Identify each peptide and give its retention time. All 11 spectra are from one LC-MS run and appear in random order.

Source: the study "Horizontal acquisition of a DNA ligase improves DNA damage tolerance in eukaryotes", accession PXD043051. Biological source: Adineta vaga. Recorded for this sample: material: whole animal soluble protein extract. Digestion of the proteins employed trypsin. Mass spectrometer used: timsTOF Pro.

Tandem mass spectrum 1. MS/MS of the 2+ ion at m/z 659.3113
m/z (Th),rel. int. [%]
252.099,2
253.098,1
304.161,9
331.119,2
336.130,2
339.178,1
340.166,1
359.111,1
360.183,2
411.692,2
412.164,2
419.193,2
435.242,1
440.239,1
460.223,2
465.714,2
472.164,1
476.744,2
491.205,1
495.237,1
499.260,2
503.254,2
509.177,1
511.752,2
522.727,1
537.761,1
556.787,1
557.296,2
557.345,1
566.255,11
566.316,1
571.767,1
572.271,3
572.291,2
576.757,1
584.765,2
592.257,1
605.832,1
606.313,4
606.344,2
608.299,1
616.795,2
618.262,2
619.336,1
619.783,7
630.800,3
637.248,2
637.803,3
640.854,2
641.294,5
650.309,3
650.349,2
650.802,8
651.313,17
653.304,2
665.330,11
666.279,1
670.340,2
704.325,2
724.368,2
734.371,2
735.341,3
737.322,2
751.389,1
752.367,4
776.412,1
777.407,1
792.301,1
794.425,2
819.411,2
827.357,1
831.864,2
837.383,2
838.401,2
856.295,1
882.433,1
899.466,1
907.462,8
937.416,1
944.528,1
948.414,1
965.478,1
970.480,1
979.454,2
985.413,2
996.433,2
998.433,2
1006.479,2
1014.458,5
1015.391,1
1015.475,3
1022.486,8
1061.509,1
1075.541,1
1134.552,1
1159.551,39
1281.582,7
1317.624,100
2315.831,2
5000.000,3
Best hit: GTHDNKVFDER
Assignment confidence: firm
Marked peaks: 304.161 -> y2, 419.193 -> y3, 511.752 -> y8^2, 566.255 -> y4, 571.767 -> y9-17^2, 630.800 -> y10^2, 650.309 -> prec-18^2, 650.802 -> prec-17^2, 653.304 -> b6, 665.330 -> y5, 724.368 -> a7, 735.341 -> b7-17, 752.367 -> b7, 907.462 -> y7, 1014.458 -> b9, 1022.486 -> y8, 1159.551 -> y9, 1317.624 -> prec
Elution time: 6.5 minutes

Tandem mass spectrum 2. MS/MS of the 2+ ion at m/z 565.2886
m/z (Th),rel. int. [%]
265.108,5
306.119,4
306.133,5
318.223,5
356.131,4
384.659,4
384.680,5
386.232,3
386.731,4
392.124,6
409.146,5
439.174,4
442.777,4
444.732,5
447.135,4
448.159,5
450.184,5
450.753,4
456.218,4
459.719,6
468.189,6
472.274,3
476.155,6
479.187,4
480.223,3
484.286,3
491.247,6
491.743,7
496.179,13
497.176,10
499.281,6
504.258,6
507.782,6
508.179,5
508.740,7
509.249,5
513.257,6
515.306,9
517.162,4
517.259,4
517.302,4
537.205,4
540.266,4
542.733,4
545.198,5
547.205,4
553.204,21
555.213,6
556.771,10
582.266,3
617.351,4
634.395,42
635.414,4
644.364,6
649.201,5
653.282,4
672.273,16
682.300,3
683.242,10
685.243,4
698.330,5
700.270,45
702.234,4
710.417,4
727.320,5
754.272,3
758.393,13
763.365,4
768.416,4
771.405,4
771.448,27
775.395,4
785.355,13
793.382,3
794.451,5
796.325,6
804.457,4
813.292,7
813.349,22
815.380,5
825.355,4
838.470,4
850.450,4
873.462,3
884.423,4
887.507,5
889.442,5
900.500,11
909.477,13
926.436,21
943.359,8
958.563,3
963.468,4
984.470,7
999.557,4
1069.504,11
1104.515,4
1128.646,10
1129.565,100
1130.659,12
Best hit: DNEHGFILGK
Assignment confidence: firm
Marked peaks: 386.232 -> y7^2, 450.753 -> y8^2, 468.189 -> a4, 496.179 -> b4, 507.782 -> y9^2, 553.204 -> b5, 556.771 -> prec-17^2, 634.395 -> y6, 672.273 -> a6, 683.242 -> b6-17, 700.270 -> b6, 771.448 -> y7, 796.325 -> b7-17, 813.349 -> b7, 900.500 -> y8, 926.436 -> b8, 1129.565 -> prec
Elution time: 32.7 minutes

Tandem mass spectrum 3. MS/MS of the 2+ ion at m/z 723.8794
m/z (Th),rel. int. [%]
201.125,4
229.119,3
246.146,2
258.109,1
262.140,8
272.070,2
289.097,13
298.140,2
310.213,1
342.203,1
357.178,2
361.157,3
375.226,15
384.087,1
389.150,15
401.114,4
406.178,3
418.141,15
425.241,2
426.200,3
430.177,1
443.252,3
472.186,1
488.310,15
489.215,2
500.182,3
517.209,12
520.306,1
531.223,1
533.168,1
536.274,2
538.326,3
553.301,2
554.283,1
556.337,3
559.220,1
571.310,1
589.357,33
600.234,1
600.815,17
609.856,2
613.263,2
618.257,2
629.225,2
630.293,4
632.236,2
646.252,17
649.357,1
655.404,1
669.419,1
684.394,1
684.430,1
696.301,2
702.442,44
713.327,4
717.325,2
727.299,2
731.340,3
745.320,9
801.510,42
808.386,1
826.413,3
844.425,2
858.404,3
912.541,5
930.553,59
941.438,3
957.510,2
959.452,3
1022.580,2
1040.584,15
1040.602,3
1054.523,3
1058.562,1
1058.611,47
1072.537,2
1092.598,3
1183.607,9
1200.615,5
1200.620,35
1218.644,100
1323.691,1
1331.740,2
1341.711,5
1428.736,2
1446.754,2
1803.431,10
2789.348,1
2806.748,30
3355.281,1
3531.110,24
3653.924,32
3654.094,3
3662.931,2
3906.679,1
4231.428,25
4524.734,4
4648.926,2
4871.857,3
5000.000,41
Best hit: DIC[+57.0215]QEVLTLLDK
Assignment confidence: firm
Marked peaks: 201.125 -> a2, 229.119 -> b2, 258.109 -> internal-QE, 262.140 -> y2, 289.097 -> internal-C[+57.0215]Q, 342.203 -> internal-EVL, 357.178 -> internal-QEV, 361.157 -> a3, 375.226 -> y3, 389.150 -> b3, 418.141 -> internal-C[+57.0215]QE, 443.252 -> internal-EVLT, 488.310 -> y4, 489.215 -> a4, 500.182 -> b4-17, 517.209 -> b4, 531.223 -> internal-IC[+57.0215]QE, 589.357 -> y5, 600.815 -> y10-18^2, 618.257 -> a5, 629.225 -> b5-17, 646.252 -> b5, 684.430 -> y6-18, 702.442 -> y6, 717.325 -> a6, 745.320 -> b6, 801.510 -> y7, 858.404 -> b7, 912.541 -> y8-18, 930.553 -> y8, 941.438 -> b8-18, 959.452 -> b8, 1040.602 -> y9-18, 1054.523 -> b9-18, 1058.611 -> y9, 1072.537 -> b9, 1218.644 -> y10, 1446.754 -> prec
Elution time: 92.3 minutes

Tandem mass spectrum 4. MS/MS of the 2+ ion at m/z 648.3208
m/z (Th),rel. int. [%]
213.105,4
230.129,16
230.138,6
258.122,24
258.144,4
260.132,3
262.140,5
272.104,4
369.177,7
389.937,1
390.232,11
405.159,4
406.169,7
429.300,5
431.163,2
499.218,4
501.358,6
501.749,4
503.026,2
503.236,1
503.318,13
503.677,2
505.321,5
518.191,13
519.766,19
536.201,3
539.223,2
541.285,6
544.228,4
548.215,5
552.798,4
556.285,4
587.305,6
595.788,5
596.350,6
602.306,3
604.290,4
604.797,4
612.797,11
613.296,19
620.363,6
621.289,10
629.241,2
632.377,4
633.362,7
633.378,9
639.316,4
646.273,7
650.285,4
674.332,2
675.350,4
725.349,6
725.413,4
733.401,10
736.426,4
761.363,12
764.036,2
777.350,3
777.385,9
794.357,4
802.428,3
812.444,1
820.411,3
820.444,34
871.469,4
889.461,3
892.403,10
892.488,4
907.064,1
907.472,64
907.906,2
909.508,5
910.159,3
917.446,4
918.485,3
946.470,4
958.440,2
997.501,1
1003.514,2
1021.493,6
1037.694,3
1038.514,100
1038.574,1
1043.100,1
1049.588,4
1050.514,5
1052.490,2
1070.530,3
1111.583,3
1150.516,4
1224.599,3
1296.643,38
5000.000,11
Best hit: AWMSSTEIKDK
Assignment confidence: firm
Marked peaks: 230.129 -> a2, 258.122 -> b2, 262.140 -> y2, 390.232 -> y3, 405.159 -> internal-WMS, 503.318 -> y4, 519.766 -> y9^2, 604.290 -> y10-17^2, 604.797 -> y10-17^2+i, 612.797 -> y10^2, 639.316 -> prec-18^2, 646.273 -> b6-18, 733.401 -> y6, 802.428 -> y7-18, 820.444 -> y7, 889.461 -> y8-18, 907.472 -> y8, 1021.493 -> y9-17, 1038.514 -> y9, 1224.599 -> y10
Elution time: 24.6 minutes

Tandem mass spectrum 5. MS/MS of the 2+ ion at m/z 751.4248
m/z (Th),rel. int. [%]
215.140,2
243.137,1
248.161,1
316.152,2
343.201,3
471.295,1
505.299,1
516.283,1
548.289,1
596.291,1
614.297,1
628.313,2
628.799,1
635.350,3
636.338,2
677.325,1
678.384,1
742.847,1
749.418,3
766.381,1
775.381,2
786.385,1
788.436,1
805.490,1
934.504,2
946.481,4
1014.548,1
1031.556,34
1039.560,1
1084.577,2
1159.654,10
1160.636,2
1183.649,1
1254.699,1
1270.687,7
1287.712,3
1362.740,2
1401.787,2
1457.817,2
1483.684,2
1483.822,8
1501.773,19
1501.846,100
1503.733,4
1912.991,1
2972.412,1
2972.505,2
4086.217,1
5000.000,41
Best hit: TLQKPGQLMSVATK
Assignment confidence: firm
Marked peaks: 215.140 -> b2, 248.161 -> y2, 343.201 -> b3, 471.295 -> b4, 505.299 -> y5, 516.283 -> y10^2, 614.297 -> internal-PGQLMS, 635.350 -> y12-18^2, 636.338 -> y6, 749.418 -> y7, 934.504 -> y9, 1031.556 -> y10, 1084.577 -> b10, 1159.654 -> y11, 1183.649 -> b11, 1254.699 -> b12, 1270.687 -> y12-17, 1287.712 -> y12, 1501.846 -> prec
Elution time: 32.0 minutes

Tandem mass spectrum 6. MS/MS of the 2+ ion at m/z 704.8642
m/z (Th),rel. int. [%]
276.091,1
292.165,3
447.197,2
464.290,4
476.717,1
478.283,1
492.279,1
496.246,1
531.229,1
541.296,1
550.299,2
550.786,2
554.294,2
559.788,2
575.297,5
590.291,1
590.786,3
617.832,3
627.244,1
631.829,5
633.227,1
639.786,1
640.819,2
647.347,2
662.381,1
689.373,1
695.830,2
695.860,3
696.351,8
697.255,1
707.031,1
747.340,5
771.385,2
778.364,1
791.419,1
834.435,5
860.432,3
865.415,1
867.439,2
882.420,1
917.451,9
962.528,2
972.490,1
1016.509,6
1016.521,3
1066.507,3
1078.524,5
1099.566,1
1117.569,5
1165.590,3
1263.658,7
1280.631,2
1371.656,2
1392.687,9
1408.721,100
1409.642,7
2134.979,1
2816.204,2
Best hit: KYTVGLGDKHYQ
Assignment confidence: firm
Marked peaks: 292.165 -> b2, 447.197 -> y3, 464.290 -> a4, 492.279 -> b4, 541.296 -> b10-18^2, 550.299 -> b10^2, 575.297 -> y4, 631.829 -> b11^2, 640.819 -> y11^2, 662.381 -> b6, 695.860 -> prec-18^2, 696.351 -> prec-17^2, 747.340 -> y6, 834.435 -> b8, 860.432 -> y7, 917.451 -> y8, 962.528 -> b9, 1016.521 -> y9, 1099.566 -> y10-18, 1117.569 -> y10, 1280.631 -> y11, 1408.721 -> prec
Elution time: 16.0 minutes

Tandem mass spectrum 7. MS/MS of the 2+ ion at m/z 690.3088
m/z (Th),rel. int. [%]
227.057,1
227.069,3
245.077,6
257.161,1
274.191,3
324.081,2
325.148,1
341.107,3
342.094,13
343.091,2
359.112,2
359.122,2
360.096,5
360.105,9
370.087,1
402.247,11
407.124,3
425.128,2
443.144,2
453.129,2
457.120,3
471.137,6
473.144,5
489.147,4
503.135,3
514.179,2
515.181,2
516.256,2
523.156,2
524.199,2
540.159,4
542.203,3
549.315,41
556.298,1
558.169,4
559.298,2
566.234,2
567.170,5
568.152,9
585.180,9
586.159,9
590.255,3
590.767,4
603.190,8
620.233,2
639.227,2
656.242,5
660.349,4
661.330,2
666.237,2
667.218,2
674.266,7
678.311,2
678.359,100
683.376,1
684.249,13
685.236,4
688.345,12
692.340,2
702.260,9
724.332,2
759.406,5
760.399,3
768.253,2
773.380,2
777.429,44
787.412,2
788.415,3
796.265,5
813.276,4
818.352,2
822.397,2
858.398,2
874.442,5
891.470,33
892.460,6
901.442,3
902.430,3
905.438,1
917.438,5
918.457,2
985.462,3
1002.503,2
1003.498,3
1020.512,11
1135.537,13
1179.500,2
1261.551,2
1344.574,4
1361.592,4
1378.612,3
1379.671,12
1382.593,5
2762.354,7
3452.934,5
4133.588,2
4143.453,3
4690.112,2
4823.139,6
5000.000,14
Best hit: EDDENVEFQVR
Assignment confidence: firm
Marked peaks: 227.069 -> b2-18, 245.077 -> b2, 257.161 -> y2-17, 274.191 -> y2, 341.107 -> internal-DEN-18, 342.094 -> b3-18, 359.122 -> internal-DEN, 360.105 -> b3, 402.247 -> y3, 471.137 -> b4-18, 489.147 -> b4, 549.315 -> y4, 585.180 -> b5-18, 586.159 -> b5-17, 603.190 -> b5, 660.349 -> y5-18, 661.330 -> y5-17, 674.266 -> a6, 678.359 -> y5, 684.249 -> b6-18, 685.236 -> b6-17, 702.260 -> b6, 760.399 -> y6-17, 777.429 -> y6, 874.442 -> y7-17, 891.470 -> y7, 1002.503 -> y8-18, 1020.512 -> y8, 1135.537 -> y9
Elution time: 38.7 minutes

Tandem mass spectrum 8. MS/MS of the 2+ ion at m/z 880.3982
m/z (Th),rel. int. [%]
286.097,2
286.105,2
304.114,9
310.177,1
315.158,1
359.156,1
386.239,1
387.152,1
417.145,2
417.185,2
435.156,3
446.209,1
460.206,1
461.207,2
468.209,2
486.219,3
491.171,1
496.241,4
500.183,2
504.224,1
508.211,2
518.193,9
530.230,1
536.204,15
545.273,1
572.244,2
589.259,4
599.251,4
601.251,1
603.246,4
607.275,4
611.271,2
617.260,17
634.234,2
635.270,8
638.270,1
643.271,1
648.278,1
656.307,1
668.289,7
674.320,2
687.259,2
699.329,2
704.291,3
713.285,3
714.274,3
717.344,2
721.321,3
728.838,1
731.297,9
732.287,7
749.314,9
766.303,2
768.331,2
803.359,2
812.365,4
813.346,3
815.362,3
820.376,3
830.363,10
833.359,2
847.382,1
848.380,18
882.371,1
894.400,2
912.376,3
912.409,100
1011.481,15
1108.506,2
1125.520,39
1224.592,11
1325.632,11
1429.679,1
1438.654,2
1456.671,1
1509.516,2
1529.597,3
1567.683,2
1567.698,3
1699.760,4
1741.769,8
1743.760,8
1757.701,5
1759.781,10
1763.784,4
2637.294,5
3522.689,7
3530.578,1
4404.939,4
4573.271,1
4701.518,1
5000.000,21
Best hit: SSEMTVNVPFGDGEYK
Assignment confidence: firm
Marked peaks: 286.105 -> b3-18, 304.114 -> b3, 310.177 -> y2, 417.145 -> b4-18, 435.156 -> b4, 446.209 -> internal-MTVN, 461.207 -> internal-EMTV, 496.241 -> y4, 508.211 -> a5, 518.193 -> b5-18, 536.204 -> b5, 603.246 -> internal-PFGDGE, 607.275 -> a6, 611.271 -> y5, 617.260 -> b6-18, 635.270 -> b6, 668.289 -> y6, 721.321 -> a7, 728.838 -> y13^2, 731.297 -> b7-18, 732.287 -> b7-17, 749.314 -> b7, 815.362 -> y7, 830.363 -> b8-18, 848.380 -> b8, 894.400 -> y8-18, 912.409 -> y8, 1011.481 -> y9, 1108.506 -> y10-17, 1125.520 -> y10, 1224.592 -> y11, 1325.632 -> y12, 1438.654 -> y13-18, 1456.671 -> y13, 1567.698 -> y14-18, 1759.781 -> prec
Elution time: 59.0 minutes

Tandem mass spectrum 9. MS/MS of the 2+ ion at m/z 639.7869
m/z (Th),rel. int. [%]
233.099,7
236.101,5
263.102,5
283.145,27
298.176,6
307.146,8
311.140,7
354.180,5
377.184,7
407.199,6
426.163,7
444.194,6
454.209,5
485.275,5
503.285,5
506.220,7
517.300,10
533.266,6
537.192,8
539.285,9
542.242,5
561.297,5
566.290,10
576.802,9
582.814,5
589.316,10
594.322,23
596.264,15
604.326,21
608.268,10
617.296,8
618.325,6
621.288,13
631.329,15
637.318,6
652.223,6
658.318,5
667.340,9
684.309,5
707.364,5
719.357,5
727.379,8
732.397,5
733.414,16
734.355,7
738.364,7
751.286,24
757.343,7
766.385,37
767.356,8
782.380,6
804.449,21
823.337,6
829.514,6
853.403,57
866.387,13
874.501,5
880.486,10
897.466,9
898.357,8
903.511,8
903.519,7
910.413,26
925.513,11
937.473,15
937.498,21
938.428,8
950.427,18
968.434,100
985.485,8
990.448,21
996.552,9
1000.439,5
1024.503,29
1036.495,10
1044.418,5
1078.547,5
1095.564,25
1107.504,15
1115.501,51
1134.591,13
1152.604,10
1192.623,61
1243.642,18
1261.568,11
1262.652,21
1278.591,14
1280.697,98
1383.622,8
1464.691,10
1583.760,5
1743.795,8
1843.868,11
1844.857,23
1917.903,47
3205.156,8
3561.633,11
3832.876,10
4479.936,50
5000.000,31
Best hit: YFDSGDYNVAK
Assignment confidence: firm
Marked peaks: 283.145 -> a2, 311.140 -> b2, 377.184 -> internal-YNV, 426.163 -> b3, 594.322 -> y5, 766.385 -> y7, 853.403 -> y8, 950.427 -> y9-18, 968.434 -> y9, 1115.501 -> y10
Apparently also in the isolation window: SPGTGLYSQLEK, 2+, precursor 640.33. Ions: 517.300 -> y4, 604.326 -> y5, 937.498 -> y8, 1095.564 -> y10, 1192.623 -> y11
Elution time: 36.5 minutes

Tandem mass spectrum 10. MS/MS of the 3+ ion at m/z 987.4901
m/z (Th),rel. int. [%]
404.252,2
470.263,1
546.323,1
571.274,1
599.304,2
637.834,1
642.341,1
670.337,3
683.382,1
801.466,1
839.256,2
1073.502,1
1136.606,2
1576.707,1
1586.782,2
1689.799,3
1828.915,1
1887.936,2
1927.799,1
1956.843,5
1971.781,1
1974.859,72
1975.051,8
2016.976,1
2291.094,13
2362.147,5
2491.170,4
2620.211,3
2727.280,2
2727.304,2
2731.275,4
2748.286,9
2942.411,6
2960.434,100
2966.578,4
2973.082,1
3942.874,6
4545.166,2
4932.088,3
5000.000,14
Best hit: LVQEEAPDSYKNVTDVVETC[+57.0215]HAAGISK
Assignment confidence: firm
Marked peaks: 404.252 -> y4, 470.263 -> b4, 546.323 -> y6, 599.304 -> b5, 642.341 -> a6, 670.337 -> b6, 683.382 -> y7, 1073.502 -> y10, 1586.782 -> y15, 1689.799 -> b15, 1828.915 -> y17, 1887.936 -> b17, 2016.976 -> b18, 2291.094 -> y21, 2362.147 -> y22, 2491.170 -> y23, 2620.211 -> y24, 2727.304 -> b25, 2731.275 -> y25-17, 2748.286 -> y25, 2960.434 -> prec
Elution time: 51.7 minutes

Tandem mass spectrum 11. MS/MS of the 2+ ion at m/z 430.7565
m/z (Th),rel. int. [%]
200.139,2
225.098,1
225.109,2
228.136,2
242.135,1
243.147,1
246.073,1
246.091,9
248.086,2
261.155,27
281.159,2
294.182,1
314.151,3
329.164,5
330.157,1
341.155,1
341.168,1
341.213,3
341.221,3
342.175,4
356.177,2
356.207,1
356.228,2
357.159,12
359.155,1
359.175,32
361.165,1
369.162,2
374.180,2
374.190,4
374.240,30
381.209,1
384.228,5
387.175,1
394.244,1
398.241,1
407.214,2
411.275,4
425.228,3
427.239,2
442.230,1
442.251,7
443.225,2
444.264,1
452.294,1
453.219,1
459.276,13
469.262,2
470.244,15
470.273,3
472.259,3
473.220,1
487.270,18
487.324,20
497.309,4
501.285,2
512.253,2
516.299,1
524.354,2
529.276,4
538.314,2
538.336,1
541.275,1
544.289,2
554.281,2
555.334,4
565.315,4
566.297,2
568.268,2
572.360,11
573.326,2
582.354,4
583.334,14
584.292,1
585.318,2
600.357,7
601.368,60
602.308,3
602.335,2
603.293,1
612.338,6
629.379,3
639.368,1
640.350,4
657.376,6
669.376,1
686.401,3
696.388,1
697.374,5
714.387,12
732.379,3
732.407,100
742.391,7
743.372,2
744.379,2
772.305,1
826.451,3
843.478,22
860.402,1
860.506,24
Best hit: KMNLLGGK
Assignment confidence: good
Alternatives: KMNLIGGK (speculative)
The I/L forms fit the peaks equally well.
Marked peaks (first sequence): 200.139 -> internal-NL-28, 228.136 -> internal-NL, 242.135 -> b2-18, 243.147 -> y3-18, 246.091 -> internal-MN, 261.155 -> y3, 341.221 -> internal-NLL, 356.177 -> b3-18, 356.228 -> y4-18, 357.159 -> b3-17, 359.175 -> internal-MNL, 374.190 -> b3, 374.240 -> y4, 398.241 -> internal-NLLG, 459.276 -> a4, 469.262 -> b4-18, 470.244 -> b4-17, 472.259 -> internal-MNLL, 487.270 -> b4, 487.324 -> y5, 572.360 -> a5, 600.357 -> b5, 601.368 -> y6, 629.379 -> a6, 639.368 -> b6-18, 640.350 -> b6-17, 657.376 -> b6, 696.388 -> b7-18, 697.374 -> b7-17, 732.407 -> y7, 860.506 -> prec
Elution time: 9.4 minutes